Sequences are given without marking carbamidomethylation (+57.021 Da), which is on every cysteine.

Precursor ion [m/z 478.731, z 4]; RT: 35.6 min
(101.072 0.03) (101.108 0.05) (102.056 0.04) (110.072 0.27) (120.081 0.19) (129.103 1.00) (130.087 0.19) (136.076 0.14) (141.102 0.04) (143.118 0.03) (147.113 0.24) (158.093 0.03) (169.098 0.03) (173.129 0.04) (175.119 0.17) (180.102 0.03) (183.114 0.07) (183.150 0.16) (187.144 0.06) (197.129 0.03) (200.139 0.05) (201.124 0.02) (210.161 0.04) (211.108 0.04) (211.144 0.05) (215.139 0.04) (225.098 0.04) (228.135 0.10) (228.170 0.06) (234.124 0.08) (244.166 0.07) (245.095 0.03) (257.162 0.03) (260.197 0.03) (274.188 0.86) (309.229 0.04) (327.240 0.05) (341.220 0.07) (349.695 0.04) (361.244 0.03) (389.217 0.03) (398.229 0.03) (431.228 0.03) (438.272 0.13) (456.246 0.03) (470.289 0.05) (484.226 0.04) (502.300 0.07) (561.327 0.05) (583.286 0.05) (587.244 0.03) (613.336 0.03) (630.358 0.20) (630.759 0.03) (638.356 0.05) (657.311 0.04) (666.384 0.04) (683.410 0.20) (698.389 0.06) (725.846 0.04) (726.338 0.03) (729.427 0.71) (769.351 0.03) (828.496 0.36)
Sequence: LNFSHGT[Formyl]HEYHAETIK
Reliability: leaning
Peaks accounted for: 101.108 [Imm-K]; 102.056 [Imm-E]; 110.072 [Imm-H]; 120.081 [Imm-F]; 129.103 [y(1)-H2O]; 130.087 [y(1)-NH3]; 136.076 [Imm-Y]; 147.113 [y(1)]; 200.139 [a(2)]; 211.108 [b(2)-NH3]; 228.135 [b(2)]; 260.197 [y(2)]; 349.695 [y(6)++]; 361.244 [y(3)]; 431.228 [y(7)++]; 484.226 [y(12)+++]; 561.327 [y(5)]; 657.311 [y(11)++]; 698.389 [y(6)]; 725.846 [y(12)++]; 769.351 [y(13)++]

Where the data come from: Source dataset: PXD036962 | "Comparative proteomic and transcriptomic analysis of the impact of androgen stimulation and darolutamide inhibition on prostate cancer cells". Origin (species): Homo sapiens. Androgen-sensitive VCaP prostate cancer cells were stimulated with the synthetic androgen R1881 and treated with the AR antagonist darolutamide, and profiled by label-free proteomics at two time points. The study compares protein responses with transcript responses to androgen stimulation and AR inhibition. Conditions of this sample: strain: VCaP; material: prostate cancer cell line. Proteolysis was carried out with trypsin. The fragmentation method was HCD, and the measurements were made on Q Exactive Plus.